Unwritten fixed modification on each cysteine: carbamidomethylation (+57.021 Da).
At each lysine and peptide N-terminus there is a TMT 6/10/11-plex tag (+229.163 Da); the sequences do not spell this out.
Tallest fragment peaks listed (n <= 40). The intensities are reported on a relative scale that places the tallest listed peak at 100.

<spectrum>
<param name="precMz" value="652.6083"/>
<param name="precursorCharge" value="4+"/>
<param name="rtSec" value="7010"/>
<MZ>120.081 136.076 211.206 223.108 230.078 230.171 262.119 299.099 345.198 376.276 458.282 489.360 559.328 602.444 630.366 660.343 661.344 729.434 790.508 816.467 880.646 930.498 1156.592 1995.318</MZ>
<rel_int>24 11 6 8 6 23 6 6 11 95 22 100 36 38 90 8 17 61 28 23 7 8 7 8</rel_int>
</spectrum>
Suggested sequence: DITAVSNNAGVDNFGLGMLLK
Match confidence: 0.99
Formula: C109[13C]8H193N27[15N]2O35S
Intensity explained: 87%
Bond coverage: 10 of 20
Protein: Succinyl-CoA:3-ketoacid-coenzyme A transferase (oxct1b, Q08CC2)
Residues: 92-112
Precursor neutral mass: 2606.404 Da
Residues the ladder does not order: N7-L16, G17-M18
Marked peaks:
| m/z | ion |
|---|---|
| 376.276 | y1 |
| 489.360 | y2 |
| 602.444 | y3 |
| 790.508 | y5 |
| 345.198 | b1 |
| 458.282 | b2 |
| 559.328 | b3 |
| 630.366 | b4 |
| 729.434 | b5 |
| 816.467 | b6 |
| 230.078 | int DN |
| 262.119 | int NF |
| 120.081 | imm. F |
| 230.171 | tag ion |

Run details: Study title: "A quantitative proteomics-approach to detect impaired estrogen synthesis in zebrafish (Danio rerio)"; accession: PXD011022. Organism: Danio rerio. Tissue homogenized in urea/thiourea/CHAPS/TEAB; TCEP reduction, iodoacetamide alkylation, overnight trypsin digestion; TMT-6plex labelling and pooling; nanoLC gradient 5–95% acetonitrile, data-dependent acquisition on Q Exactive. Sample details: material: liver; time: 21 days exposure. The peptides come from proteins digested with trypsin. These spectra were measured on Q Exactive.